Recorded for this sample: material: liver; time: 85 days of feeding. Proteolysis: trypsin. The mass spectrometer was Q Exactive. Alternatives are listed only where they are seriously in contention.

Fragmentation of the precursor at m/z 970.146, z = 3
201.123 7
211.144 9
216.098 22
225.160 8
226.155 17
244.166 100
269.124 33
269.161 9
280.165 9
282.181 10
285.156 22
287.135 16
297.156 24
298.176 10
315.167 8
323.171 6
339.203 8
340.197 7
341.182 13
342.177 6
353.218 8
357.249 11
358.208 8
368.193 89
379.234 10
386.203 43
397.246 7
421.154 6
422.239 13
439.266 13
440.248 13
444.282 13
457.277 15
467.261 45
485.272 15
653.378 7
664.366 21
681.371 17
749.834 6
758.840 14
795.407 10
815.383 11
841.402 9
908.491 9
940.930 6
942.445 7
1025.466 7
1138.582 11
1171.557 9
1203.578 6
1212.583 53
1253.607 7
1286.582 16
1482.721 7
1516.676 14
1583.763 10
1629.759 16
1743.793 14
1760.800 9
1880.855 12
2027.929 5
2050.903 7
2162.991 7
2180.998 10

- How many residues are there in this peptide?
  It contains 26 residues.

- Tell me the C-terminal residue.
  The residue is lysine (K).

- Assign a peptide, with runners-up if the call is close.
    VANTVPLSVFHC[+57.0215]TTQDTELMGYSIPK	firm

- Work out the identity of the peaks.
  244.166 (y2), 368.193 (b4-H2O), 1212.583 (y21 2+), 467.261 (b5-H2O), 386.203 (b4), 269.124 (int(ANT-H2O)), 297.156 (int(NTV-H2O)), 216.098 (int(NT)), 285.156 (b3), 664.366 (y6), 681.371 (int(PLSVFH)), 226.155 (y2-H2O), 287.135 (int(ANT)), 485.272 (b5), 457.277 (a5), 1743.793 (y15), 444.282 (y4), 1880.855 (y16), 1138.582 (y10), 357.249 (y3), 1583.763 (y14), 298.176 (int(TVP)), 795.407 (y7), 280.165 (int(TVP-H2O)), 211.144 (int(PL)), 908.491 (y8), 315.167 (int(NTV)), 358.208 (a4), 201.123 (int(TV)), 1253.607 (y11), 397.246 (int(VPLS)), 1482.721 (y13), 940.930 (y16 2+), 1203.578 (y21-H2O 2+), 2027.929 (y17)

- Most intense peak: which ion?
  m/z 244.166, ion y2, the last 2 residues (PK), charge 1+.

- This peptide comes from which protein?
  Cytochrome P450 2F2-like (LOC127353444, A0A8P4G8B7), residues 355 to 380.

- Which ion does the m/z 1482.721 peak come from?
  m/z 1482.721 is labelled y13, which refers to the last 13 residues (TQDTELMGYSIPK), charge 1+.